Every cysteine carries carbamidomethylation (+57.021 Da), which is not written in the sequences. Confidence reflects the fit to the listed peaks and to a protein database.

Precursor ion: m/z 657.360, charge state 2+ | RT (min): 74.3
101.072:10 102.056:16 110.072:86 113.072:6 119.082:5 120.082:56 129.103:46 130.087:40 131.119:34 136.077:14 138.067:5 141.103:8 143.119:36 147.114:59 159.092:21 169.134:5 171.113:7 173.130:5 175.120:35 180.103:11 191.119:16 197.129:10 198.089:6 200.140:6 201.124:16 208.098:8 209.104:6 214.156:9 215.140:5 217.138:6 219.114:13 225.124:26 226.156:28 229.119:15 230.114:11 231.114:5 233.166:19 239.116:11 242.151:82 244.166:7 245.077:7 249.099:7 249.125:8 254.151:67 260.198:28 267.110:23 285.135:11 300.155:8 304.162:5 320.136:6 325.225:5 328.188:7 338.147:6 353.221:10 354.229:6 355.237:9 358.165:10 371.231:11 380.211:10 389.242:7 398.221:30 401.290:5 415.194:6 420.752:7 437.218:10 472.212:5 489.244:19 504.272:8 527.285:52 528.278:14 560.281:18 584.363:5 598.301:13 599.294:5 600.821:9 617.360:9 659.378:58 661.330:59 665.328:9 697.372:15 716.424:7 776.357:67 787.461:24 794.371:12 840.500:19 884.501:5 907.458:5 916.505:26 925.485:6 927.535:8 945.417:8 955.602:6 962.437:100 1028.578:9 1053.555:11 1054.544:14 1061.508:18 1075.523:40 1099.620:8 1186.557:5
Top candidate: LFHEAVIDEIK 0.99
Mods: none | Elemental formula: C61H96N14O18 | Matched intensity: 35% | Cleavages seen: 10 of 10 | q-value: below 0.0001 | Protein match: Isocitrate lyase (ICL1, Q9P8Q7) | Position in protein: 311-321 | Protein's organism: Candida albicans | Order taken from the database: none
Peak identities: imm(E) (102.056), imm(H) (110.072), imm(F) (120.082), y1-H2O+ (129.103), y1-NH3+ (130.087), y1+ (147.114), a2+ (233.166), y2+ (260.198), int. EAV (300.155), int. HEA-H2O (320.136), int. VID (328.188), int. HEA (338.147), int. IDE (358.165), y3-H2O+ (371.231), b3-H2O+ (380.211), y3+ (389.242), b3+ (398.221), int. HEAV (437.218), y4+ (504.272), y9++ (527.285), b5+ (598.301), y10++ (600.821), y5+ (617.360), b6+ (697.372), y6+ (716.424), y7+ (787.461), y8+ (916.505), b8+ (925.485), y9+ (1053.555)

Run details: The origin of the sample is Candida albicans. Sample conditions: material: isolated mitochondria; extract: FASP trypsin digest. Cleavage enzyme: trypsin. Setup: LTQ Orbitrap Elite, HCD.